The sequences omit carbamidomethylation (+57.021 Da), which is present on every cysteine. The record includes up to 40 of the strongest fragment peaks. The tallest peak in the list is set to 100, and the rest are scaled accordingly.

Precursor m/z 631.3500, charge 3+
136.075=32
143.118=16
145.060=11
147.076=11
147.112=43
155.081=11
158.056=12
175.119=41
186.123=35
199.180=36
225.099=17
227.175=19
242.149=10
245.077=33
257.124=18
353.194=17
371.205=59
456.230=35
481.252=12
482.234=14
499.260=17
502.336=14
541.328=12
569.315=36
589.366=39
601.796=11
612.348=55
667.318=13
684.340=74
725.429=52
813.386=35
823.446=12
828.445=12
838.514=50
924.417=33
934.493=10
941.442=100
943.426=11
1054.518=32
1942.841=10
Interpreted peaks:
147.112: y1
371.205: y3
499.260: y4
612.348: y5
725.429: y6
838.514: y7
456.230: b3
569.315: b4
684.340: b5
813.386: b6
941.442: b7
1054.518: b8
353.194: y3-H2O
481.252: y4-H2O
482.234: y4-NH3
667.318: b5-NH3
924.417: b7-NH3
199.180: internal IL-CO
225.099: internal HS
227.175: internal IL
242.149: internal QL
245.077: internal DE
257.124: internal QQ
Candidates:
  [Carbamyl]-RQQLDEQILLLQHSK, probability 99%
Formula: C81H138N26O26
Precursor mass error: +0.3 ppm
Organism: Homo sapiens
Measured neutral mass: 1891.028 Da
Order not shown by the fragments: R1-Q3, H13-S14

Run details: The material is from Homo sapiens. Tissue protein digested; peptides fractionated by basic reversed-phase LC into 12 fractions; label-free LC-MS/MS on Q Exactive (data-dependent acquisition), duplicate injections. Conditions of this sample: material: lung tissue; clinical group: adjacent non-tumor lung; method: label-free LC-MS/MS, Q Exactive, basic reversed-phase fractionation; fraction: bRPLC fraction 09. Proteins were digested with trypsin. Fragmentation method: HCD.